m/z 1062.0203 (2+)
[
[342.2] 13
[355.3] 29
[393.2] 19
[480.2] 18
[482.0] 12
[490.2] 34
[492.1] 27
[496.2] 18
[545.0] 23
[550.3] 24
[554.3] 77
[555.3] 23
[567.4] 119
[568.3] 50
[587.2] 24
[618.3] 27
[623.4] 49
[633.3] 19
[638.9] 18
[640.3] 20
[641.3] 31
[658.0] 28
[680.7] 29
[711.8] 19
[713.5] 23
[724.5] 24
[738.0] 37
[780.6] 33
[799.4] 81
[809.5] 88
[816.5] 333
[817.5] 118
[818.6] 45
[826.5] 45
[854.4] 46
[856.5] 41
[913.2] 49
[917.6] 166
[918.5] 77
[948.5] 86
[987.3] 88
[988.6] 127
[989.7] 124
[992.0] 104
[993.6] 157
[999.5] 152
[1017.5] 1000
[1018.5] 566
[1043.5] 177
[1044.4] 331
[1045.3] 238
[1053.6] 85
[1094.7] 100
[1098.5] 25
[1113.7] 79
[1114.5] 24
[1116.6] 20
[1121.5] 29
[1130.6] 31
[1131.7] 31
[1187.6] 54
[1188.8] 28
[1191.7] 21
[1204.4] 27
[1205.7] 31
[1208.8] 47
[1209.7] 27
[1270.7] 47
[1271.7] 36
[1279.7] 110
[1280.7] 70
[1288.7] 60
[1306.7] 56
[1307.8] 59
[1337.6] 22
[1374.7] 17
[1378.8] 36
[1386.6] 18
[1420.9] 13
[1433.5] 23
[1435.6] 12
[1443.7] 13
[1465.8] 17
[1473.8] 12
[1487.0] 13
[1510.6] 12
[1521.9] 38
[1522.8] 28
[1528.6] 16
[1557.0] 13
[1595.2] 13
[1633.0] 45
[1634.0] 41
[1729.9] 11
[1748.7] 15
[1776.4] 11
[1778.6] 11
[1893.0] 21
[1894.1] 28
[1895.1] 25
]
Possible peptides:
1. [Carbamidomethyl]-QLGNTSSVANTPSEIPDAHK, 70%
2. anything else, 30%
Neutral mass: 2122.026 Da
Peak annotations: {"355.3": "y3", "550.3": "y5-NH3", "554.3": "b5-NH3", "555.3": "b5-NH3 13C", "567.4": "y5", "568.3": "y5 13C", "640.3": "b6-H2O", "641.3": "b6-NH3", "809.5": "y7", "816.5": "a8", "826.5": "b8-H2O", "913.2": "y18 2+", "993.6": "y9", "1094.7": "y10", "1113.7": "b11-NH3", "1114.5": "b11-NH3 13C", "1130.6": "b11", "1191.7": "y11-NH3", "1208.8": "y11", "1279.7": "y12", "1280.7": "y12 13C", "1378.8": "y13", "1443.7": "b14"}

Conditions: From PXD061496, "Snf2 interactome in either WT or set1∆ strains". The sample is from Saccharomyces cerevisiae. The sample: material: Snf2-GFP affinity purification; extract: GFP nanobody pull-down, in-gel trypsin digest. Proteolytic enzyme: trypsin. For these measurements the instrument was Orbitrap Fusion. MS2 resolution: low (0.5 m/z tolerance).